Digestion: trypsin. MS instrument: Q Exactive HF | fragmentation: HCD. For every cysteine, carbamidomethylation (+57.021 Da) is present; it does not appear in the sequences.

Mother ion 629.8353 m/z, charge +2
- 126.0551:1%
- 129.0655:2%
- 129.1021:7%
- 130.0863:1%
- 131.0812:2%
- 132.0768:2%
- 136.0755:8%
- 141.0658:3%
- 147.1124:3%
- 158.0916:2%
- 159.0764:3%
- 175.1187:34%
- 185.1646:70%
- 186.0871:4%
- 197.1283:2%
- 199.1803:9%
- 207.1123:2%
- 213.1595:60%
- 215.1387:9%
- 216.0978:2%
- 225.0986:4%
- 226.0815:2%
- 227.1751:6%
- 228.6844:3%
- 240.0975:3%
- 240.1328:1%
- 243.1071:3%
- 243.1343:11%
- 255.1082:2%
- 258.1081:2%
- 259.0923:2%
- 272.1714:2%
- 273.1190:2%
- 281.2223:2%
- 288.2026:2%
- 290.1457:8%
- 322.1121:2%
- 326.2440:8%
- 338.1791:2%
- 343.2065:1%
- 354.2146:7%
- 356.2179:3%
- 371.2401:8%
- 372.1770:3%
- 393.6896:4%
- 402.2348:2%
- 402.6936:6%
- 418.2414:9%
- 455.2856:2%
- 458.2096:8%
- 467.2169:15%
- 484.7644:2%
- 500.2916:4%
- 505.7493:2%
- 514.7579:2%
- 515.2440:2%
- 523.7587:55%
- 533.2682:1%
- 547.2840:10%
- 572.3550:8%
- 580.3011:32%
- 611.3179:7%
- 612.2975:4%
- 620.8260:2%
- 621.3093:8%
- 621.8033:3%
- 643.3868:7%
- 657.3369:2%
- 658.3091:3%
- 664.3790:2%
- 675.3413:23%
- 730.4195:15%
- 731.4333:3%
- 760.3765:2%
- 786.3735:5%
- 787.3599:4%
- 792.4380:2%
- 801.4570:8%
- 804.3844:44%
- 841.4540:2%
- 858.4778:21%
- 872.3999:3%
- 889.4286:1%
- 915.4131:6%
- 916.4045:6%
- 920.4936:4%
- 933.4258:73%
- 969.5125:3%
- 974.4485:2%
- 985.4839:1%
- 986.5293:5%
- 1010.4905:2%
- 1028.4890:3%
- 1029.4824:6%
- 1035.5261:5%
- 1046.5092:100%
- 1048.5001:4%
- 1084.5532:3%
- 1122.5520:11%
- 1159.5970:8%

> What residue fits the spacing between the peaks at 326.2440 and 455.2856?
Delta = 129.0416; match: glutamate (E) (residue mass 129.0426).

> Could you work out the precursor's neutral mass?
1257.656 Da, which is the difference m/z − 1.00728 multiplied by 2.

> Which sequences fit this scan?
1. VLLEEQEKDR, 99%

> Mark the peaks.
1046.5092,y(8)
933.4258,y(7)
185.1646,a(2)
213.1595,b(2)
523.7587,y(8)^2+
804.3844,y(6)
175.1187,y(1)
580.3011,y(9)^2+
675.3413,y(5)
467.2169,y(7)^2+
243.1343,internal-LE
547.2840,y(4)
418.2414,y(3)
199.1803,internal-LL-CO
215.1387,internal-LE-CO
1159.5970,y(9)
458.2096,y(7)-H2O^2+
290.1457,y(2)
326.2440,b(3)
227.1751,internal-LL
915.4131,y(7)-H2O
916.4045,y(7)-NH3
402.6936,y(6)^2+
1029.4824,y(8)-NH3
786.3735,y(6)-H2O
393.6896,y(6)-H2O^2+
787.3599,y(6)-NH3
658.3091,y(5)-NH3
372.1770,internal-LEE
1084.5532,b(9)
240.0975,internal-EQ-H2O
356.2179,internal-LLE
258.1081,internal-EQ
259.0923,internal-EE
620.8260,p-H2O^2+
455.2856,b(4)
514.7579,y(8)-H2O^2+
657.3369,y(5)-H2O
158.0916,y(1)-NH3
515.2440,y(8)-NH3^2+
273.1190,y(2)-NH3

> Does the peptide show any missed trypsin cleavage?
Missed cleavages: 1; C-terminal to K8.

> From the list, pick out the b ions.
b2, b3, b4 and b9.